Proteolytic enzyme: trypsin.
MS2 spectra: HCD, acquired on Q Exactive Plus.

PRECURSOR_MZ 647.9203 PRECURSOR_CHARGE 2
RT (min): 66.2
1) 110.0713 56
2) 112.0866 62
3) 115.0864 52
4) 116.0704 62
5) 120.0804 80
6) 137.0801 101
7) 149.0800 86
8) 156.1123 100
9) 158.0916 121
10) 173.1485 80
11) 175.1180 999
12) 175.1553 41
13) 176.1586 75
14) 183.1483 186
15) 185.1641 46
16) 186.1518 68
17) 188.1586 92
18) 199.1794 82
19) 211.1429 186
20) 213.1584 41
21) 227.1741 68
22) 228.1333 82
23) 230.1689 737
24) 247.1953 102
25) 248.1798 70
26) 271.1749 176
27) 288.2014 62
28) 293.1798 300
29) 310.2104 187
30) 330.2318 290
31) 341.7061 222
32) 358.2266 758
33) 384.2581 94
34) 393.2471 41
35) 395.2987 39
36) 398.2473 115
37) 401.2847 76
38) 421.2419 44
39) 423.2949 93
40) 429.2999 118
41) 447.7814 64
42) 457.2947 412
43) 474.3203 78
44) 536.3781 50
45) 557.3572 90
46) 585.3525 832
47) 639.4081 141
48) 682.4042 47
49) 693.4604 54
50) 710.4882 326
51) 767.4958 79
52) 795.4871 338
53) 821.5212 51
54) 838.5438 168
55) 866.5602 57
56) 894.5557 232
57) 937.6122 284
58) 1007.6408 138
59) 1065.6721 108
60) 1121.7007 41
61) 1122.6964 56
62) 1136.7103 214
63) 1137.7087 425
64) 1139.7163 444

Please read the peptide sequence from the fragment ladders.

Precursor at m/z 647.9203 and 2+, hence neutral mass 1293.826 Da.

y series (read from the C-terminus; start 19.018, water plus a proton):
y1 175.1180: +156.1002 = R
y2 288.2014: +113.0834 = L/I
y3 401.2847: +113.0833 = L/I
y 710.4882: +309.2035 = a gap of unknown composition
y 838.5438: +128.0556 = Q
y 937.6122: +99.0684 = V
Subtract the last y ion from the whole peptide (MH+): 357.22 = Q with the terminal +229.16

b series read N-terminus first; origin at a proton (1.007):
b1 358.2266: +357.2193 = Q with the terminal +229.16
b2 457.2947: +99.0681 = V
b3 585.3525: +128.0578 = Q
b4 682.4042: +97.0517 = P
b5 795.4871: +113.0829 = L/I
b6 894.5557: +99.0686 = V
b7 1007.6408: +113.0851 = L/I
Interval from the last b ion to the full peptide (MH+ less H2O): 269.18 = maybe L/I + R; order not shown

The spectrum is assigned to (tmt)-QVQPLVLLR, calculated mass 1293.834 Da. The steps do not tell L from I, so the letters chosen there are not shown by the ladders.

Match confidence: 0.99
Annotated peaks:
immonium R-NH3 112.09
y1-NH3+ 158.09
y1+ 175.12
PL-CO internal 183.15
LV-CO internal 185.16
LL-CO internal 199.18
PL internal 211.14
LV internal 213.16
LL internal 227.17
VQ internal 228.13
intact tag 230.17
y2-NH3+ 271.17
y2+ 288.20
PLV internal 310.21
a1+ 330.23
b1+ 358.23
y3-NH3+ 384.26
y3+ 401.28
PLVL internal 423.29
a2+ 429.30
b2+ 457.29
PLVLL internal 536.38
a3+ 557.36
b3+ 585.35
parent-NH3++ 639.41
b4+ 682.40
y6-NH3+ 693.46
y6+ 710.49
a5+ 767.50
b5+ 795.49
y7-NH3+ 821.52
y7+ 838.54
a6+ 866.56
b6+ 894.56
y8+ 937.61
b7+ 1007.64